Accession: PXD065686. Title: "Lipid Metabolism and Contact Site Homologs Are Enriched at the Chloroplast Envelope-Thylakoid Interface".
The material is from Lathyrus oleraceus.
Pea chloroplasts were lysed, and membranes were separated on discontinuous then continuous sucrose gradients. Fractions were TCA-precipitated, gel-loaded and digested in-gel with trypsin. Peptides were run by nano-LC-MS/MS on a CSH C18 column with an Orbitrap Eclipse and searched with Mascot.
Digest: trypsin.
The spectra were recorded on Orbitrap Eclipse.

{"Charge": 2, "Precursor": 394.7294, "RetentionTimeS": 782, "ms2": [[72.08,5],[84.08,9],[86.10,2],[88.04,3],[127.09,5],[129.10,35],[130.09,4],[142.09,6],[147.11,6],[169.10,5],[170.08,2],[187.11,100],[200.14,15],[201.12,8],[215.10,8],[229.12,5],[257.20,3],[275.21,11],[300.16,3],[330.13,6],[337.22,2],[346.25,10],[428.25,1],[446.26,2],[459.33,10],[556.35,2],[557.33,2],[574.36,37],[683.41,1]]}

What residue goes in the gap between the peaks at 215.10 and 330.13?
The residue mass of aspartate (D) is 115.03, which matches the gap of 115.03.

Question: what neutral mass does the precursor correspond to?
787.444 Da. Working: subtract the proton mass 1.00728 from the m/z, then multiply by 2.

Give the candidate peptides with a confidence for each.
{"DVDLAKK": 0.99}

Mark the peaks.
72.08: imm V; 84.08: imm K-17; 86.10: imm L/I; 88.04: a1; 129.10: y1-18; 130.09: y1-17; 147.11: y1; 187.11: a2; 200.14: internal-AK; 201.12: internal-DL-28; 215.10: b2; 229.12: internal-DL; 257.20: y2-18; 275.21: y2; 300.16: internal-DLA; 330.13: b3; 337.22: y6(2+); 346.25: y3; 428.25: internal-DLAK; 459.33: y4; 556.35: y5-18; 557.33: y5-17; 574.36: y5

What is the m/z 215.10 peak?
The m/z 215.10 peak is b2, meaning the first 2 residues (DV), charge 1+.